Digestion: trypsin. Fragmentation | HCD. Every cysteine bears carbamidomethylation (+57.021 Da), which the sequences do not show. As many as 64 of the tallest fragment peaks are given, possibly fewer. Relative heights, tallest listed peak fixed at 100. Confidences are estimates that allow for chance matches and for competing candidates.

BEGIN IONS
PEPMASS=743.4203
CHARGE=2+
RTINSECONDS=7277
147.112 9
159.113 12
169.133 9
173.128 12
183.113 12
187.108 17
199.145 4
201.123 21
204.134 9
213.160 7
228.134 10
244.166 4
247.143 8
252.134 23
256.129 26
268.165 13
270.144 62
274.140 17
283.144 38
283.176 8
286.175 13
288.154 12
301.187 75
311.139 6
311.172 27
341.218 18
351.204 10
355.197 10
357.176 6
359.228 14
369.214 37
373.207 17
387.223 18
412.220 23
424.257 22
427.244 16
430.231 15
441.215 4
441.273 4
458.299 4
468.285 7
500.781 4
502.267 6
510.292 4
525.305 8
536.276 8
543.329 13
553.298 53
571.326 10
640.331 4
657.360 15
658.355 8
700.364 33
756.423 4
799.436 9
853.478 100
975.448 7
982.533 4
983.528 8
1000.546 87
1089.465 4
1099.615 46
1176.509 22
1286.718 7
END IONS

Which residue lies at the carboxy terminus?
Lysine, symbol K.

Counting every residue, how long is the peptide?
A total of 14 residues.

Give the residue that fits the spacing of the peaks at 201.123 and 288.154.
The peaks are 87.031 apart, matching serine (S) with residue mass 87.032.

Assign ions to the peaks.
y1 +K	147.112
y2 +G	204.134
y3 +P	301.187
y4 +E	430.231
y6 +NI	657.360
y7 +V	756.423
y8 +P	853.478
y8 2+	427.244
y9 +F	1000.546
y9 2+	500.781
y10 +V	1099.615
b2 +LS	201.123
b3 +S	288.154
b4 +V	387.223
y2-NH3	187.108
y3-H2O	283.176
y4-H2O	412.220
y5-H2O	525.305
y6-NH3	640.331
y9-H2O	982.533
y9-NH3	983.528
b2-H2O	183.113
b3-H2O	270.144
b4-H2O	369.214
b5-H2O	468.285
a2	173.128
a4	359.228
internal VV	199.145
internal NI	228.134
internal VF	247.143
internal SSV-H2O	256.129
internal SVV-H2O	268.165
internal SSV	274.140
internal SVV	286.175
internal PVN	311.172
internal NIE	357.176
internal SSVV	373.207
internal PVNI	424.257
internal PVNIE	553.298

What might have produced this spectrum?
LSSVVFPVNIEPGK (firm)

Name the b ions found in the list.
b2, b3 and b4.

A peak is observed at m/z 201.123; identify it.
The peak at m/z 201.123 is assigned to b2, which represents the first 2 residues (LS), charge 1+.

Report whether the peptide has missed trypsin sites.
Zero.